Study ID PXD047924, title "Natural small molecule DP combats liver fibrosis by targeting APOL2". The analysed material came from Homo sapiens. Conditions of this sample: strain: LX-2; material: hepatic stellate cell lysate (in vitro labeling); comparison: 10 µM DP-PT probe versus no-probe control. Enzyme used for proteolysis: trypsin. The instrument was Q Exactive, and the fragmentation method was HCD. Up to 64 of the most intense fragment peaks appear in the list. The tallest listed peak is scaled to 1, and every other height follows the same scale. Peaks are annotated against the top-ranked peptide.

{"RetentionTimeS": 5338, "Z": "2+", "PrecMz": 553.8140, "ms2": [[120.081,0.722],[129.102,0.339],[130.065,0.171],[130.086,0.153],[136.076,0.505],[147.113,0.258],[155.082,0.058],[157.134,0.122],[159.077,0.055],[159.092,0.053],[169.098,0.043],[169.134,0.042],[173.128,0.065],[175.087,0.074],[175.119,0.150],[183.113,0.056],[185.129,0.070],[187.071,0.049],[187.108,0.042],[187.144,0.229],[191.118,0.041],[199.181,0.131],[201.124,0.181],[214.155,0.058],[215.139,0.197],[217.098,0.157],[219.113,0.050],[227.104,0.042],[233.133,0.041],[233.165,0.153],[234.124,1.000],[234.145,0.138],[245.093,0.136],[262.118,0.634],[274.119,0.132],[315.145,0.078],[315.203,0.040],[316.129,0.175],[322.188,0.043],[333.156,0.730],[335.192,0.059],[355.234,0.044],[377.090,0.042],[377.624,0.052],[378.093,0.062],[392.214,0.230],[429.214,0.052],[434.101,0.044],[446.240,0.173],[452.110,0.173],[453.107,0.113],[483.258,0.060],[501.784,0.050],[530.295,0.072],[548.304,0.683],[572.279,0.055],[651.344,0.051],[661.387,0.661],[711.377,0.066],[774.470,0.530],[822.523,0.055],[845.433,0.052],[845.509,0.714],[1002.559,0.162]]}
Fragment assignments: 120.08 Imm-F; 129.10 y1-H2O; 130.09 y1-NH3; 147.11 y1; 157.13 internal AL-CO; 159.08 internal GT; 185.13 internal AL; 191.12 internal FA-CO; 219.11 internal FA; 234.12 a2; 234.15 y2; 245.09 b2-NH3; 262.12 b2; 315.15 b3-H2O; 316.13 b3-NH3; 333.16 b3; 335.19 y3; 355.23 internal ALLG; 392.21 y4; 429.21 b4-NH3; 446.24 b4; 530.30 y6-H2O; 548.30 y6; 661.39 y7; 774.47 y8; 845.51 y9
Candidate: NFALLGVGTSK (prob. 0.99)
Cleavages seen: 8 of 10; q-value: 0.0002; Species: Homo sapiens; Neutral mass: 1105.613 Da; Order not fixed by the main ion series: N1-F2, G6-V7